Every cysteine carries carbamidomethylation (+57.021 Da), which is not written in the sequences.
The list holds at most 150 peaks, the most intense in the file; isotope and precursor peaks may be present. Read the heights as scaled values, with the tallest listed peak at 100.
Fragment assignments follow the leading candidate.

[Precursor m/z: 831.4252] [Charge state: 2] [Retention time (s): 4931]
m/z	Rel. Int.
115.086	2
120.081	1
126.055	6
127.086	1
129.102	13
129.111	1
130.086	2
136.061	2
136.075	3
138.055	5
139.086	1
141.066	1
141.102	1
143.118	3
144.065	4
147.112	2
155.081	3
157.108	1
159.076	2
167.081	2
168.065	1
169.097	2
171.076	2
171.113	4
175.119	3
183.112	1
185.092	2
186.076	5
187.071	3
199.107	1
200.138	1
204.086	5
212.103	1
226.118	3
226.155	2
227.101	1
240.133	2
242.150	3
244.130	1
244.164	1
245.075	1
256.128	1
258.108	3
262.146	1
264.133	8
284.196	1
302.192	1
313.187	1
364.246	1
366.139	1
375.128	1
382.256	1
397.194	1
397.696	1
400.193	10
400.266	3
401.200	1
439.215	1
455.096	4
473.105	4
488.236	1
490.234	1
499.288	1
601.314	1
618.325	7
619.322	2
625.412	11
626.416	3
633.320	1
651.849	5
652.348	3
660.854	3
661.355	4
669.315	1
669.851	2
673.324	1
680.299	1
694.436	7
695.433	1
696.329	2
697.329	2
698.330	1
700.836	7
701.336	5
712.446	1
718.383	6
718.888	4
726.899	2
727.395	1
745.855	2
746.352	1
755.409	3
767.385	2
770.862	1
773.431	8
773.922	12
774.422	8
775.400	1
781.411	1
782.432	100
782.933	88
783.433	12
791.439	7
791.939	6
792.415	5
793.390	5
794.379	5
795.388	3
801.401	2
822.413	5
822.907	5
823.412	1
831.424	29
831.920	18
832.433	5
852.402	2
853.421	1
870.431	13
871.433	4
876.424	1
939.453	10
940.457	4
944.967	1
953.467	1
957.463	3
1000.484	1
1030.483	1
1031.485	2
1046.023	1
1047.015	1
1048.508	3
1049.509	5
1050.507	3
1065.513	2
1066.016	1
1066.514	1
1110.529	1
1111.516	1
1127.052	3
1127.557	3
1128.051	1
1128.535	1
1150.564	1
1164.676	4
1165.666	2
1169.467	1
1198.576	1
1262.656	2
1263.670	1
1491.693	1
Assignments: 147.112 (y(1)+ +K); 244.164 (y(2)+ +P); 400.266 (y(3)+ +R); 625.412 (y(5)+ +PK); 792.415 (y(6)+ +S[+79.9663]); 1262.656 (y(10)+); 400.193 (b(4)+); 755.409 (b(7)+ +LLE); 870.431 (b(8)+ +D); 129.102 (y(1)-H2O+); 130.086 (y(1)-NH3+); 226.155 (y(2)-H2O+); 382.256 (y(3)-H2O+); 694.436 (y(6)-H3PO4+); 1164.676 (y(10)-H3PO4+); 939.453 (b(9)-H3PO4+); 660.854 (b(12)-H3PO4++); 700.836 (b(12)-H2O++); 129.111 (a(1)+); 782.432 (p-H3PO4++); 822.413 (p-H2O++); 831.424 (p++); 245.075 (int(ED)); 626.416 (y(5)+ isotope); 661.355 (b(12)-H3PO4++ isotope); 695.433 (y(6)-H3PO4+ isotope); 701.336 (b(12)-H2O++ isotope); 782.933 (p-H3PO4++ isotope); 783.433 (p-H3PO4++ 2nd isotope); 822.907 (p-H2O++ isotope); 823.412 (p-H2O++ 2nd isotope); 831.920 (p++ isotope); 871.433 (b(8)+ isotope); 940.457 (b(9)-H3PO4+ isotope); 1263.670 (y(10)+ isotope)
Sequences that fit:
- RAGDLLEDS[+79.9663]PKRPK (prob. 99%)
Molecular formula: C67H117N22O25P
Monoisotopic mass: 1660.8298 Da
Mass error: +3.6 ppm
Matched intensity: 59%
Backbone bonds with an ion: 7 of 13
Neutral mass: 1660.836 Da
Order not shown by the fragments: R1-D4, L5-E7, P10-K11

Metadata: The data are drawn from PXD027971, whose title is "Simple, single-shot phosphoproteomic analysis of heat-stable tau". The study covers Macaca mulatta and Rattus norvegicus. Sample conditions: material: dorsolateral prefrontal cortex; time: 19.5 years of age; age group: aged, low tau phosphorylation; extract: heat-stable fraction, TiO2 phosphopeptide enrichment. Cleavage enzyme: trypsin. Acquisition instrument: Q Exactive.